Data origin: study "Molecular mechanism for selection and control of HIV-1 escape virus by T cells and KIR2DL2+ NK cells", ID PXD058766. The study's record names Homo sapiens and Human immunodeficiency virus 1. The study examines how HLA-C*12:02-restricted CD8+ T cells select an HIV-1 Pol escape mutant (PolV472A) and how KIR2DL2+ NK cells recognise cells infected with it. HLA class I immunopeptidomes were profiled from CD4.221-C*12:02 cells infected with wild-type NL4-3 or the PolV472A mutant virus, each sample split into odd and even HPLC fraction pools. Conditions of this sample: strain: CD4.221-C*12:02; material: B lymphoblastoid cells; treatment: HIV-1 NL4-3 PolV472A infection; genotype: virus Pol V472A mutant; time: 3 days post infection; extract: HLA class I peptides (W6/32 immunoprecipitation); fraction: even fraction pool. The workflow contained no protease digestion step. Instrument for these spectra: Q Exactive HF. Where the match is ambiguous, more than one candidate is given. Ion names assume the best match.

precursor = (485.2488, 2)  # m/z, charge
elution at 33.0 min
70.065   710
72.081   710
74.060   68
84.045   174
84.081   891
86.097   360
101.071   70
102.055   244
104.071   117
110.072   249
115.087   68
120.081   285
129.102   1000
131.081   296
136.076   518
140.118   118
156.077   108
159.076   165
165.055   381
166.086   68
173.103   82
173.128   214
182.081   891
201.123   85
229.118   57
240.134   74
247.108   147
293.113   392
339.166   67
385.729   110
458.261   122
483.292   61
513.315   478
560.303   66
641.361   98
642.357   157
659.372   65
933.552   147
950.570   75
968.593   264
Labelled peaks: y1 +Y at 182.081, b2 +SA at 159.076, b6 at 560.303, b7 +V at 659.372, y2-H2O at 293.113, b7-H2O at 641.361, b7-NH3 at 642.357, a2 at 131.081, V immonium at 72.081, T immonium at 74.060, E-H2O immonium at 84.045, K-NH3 immonium at 84.081, E immonium at 102.055, Y immonium at 136.076
Best match: SATKATVEY 99%
Modifications: none
Theoretical neutral mass: 968.4815 Da
Error: +1.6 ppm
Backbone bonds with an ion: 4 of 8
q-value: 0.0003
Protein match: Centromere-associated protein E (CENPE, Q02224)
Taxon: Homo sapiens
Neutral mass: 968.483 Da
Residues the ladder does not order: S1-A2, T3-T6